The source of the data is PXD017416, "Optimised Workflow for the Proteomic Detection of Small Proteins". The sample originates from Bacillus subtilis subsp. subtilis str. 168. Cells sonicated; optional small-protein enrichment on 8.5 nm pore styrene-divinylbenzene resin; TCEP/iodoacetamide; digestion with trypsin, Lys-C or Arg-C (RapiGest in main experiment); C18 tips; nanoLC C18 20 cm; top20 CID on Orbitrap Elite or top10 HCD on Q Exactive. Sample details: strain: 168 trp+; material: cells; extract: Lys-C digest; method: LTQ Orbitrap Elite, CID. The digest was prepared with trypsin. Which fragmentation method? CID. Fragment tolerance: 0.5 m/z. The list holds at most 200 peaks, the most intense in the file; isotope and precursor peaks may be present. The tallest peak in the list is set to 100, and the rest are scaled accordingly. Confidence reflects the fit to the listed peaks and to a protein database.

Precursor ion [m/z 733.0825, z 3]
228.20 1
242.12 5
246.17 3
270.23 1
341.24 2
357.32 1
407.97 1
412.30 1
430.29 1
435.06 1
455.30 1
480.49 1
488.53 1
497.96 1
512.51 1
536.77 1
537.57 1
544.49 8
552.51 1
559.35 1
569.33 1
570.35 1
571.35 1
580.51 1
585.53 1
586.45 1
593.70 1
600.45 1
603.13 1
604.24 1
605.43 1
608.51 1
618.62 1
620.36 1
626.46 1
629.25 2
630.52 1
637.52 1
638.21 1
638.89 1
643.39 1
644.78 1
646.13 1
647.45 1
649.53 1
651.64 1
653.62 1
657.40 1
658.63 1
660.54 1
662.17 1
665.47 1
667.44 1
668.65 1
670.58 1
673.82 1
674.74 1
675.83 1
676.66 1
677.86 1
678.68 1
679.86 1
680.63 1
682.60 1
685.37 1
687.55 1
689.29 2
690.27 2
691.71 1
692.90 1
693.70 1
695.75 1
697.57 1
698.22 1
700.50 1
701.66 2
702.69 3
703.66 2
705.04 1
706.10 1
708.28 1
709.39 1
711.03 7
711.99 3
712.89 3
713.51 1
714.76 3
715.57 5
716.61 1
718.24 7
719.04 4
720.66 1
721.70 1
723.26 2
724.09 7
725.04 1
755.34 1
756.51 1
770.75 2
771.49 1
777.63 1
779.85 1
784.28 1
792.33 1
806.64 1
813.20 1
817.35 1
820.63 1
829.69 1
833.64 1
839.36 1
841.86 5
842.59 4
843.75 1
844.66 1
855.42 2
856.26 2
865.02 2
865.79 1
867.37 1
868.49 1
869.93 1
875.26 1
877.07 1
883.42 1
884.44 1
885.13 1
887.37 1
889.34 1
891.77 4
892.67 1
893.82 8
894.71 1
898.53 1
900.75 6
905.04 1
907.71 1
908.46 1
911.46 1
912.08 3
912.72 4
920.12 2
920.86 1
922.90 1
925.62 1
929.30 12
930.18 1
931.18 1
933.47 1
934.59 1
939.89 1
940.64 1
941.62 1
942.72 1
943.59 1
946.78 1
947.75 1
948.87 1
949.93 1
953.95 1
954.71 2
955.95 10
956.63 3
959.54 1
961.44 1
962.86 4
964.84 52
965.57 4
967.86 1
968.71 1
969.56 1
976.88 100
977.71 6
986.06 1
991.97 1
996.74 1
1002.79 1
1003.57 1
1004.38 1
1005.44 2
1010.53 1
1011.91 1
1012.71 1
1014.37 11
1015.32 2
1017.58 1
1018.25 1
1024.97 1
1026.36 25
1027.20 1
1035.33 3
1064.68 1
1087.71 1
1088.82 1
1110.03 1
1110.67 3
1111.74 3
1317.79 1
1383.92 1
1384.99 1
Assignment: (cam)-IVAAGSGRVLESGERVALEVK, probability 85%
PTMs: carbamidomethylation on the N-terminus | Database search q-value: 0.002 | Observed mass: 2196.226 Da
Explained peaks:
  242.12 a2
  246.17 y2
  544.49 y10(2+)
  855.42 b17(2+)
  893.82 y17(2+)
  912.08 b18(2+)
  929.30 y18(2+)
  955.95 y19-H2O(2+) or y19-NH3(2+)
  964.84 y19(2+)
  976.88 b19(2+)
  1014.37 y20(2+)
  1026.36 b20(2+)
  1110.67 b11
  1111.74 b11+i